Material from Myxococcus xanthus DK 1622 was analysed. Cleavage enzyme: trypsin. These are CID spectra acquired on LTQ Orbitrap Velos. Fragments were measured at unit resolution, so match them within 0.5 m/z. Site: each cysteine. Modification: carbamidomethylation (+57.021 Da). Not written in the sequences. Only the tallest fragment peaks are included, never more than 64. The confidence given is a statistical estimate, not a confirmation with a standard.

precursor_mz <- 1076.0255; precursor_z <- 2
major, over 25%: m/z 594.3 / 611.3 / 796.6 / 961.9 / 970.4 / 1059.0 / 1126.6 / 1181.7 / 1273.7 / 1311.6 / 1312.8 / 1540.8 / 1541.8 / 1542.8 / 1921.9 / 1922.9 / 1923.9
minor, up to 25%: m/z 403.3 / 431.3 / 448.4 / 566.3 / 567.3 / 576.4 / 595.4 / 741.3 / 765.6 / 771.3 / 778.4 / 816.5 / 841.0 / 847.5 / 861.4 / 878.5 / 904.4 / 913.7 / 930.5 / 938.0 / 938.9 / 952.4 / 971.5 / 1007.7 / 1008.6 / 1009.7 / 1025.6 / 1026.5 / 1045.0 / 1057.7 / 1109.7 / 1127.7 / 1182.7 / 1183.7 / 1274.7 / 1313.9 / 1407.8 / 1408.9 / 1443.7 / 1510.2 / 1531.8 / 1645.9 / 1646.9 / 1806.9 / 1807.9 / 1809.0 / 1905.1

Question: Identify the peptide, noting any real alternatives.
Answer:
1. LYGNYPGLFRPETGQLDPN	secure, 99%

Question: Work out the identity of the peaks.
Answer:
* 431.3 = b4-17
* 448.4 = b4
* 594.3 = b5-17
* 595.4 = b5-17 M+1
* 611.3 = b5
* 765.6 = b7
* 771.3 = y14^2+
* 847.5 = b15^2+
* 861.4 = b8-17
* 878.5 = b8
* 938.0 = y17^2+
* 952.4 = y9-18
* 961.9 = b17^2+
* 970.4 = y9
* 971.5 = y9 M+1
* 1007.7 = b9-18
* 1008.6 = b9-17
* 1025.6 = b9
* 1026.5 = b9 M+1
* 1109.7 = y10-17
* 1126.6 = y10
* 1127.7 = y10 M+1
* 1181.7 = b10
* 1182.7 = b10 M+1
* 1273.7 = y11
* 1274.7 = y11 M+1
* 1407.8 = b12
* 1408.9 = b12 M+1
* 1443.7 = y13
* 1540.8 = y14
* 1541.8 = y14 M+1
* 1806.9 = b16
* 1905.1 = b17-17
* 1921.9 = b17
* 1922.9 = b17 M+1

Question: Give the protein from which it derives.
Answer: TonB-dependent transporter Oar (oar, P38370), residues 852 to 870; number of other genes with the same peptide: 2.

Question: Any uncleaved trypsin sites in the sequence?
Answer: No site was missed.

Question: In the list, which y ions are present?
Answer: y9, y10, y11, y13, y14 and y17.

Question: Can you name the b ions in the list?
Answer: b4, b5, b7, b8, b9, b10, b12, b15, b16 and b17.